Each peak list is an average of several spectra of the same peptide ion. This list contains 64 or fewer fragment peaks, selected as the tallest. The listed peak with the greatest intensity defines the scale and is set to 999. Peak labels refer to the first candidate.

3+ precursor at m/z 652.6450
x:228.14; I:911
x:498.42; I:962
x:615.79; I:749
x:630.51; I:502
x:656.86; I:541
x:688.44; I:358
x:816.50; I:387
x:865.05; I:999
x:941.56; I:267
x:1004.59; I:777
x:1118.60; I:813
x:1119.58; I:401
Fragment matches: 1004.59 is y9 | 1118.60 is y10 +N | 656.86 is y12²⁺ +GH | 865.05 is y16²⁺ | 228.14 is b2 +LN | 1119.58 is y10 iso1
Ranking:
- LNEDTAGHNSVNSWGNIK 0.60

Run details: The material is from Zea mays. Fragmentation method: HCD. The fragment scans are low resolution (about ±0.5 m/z).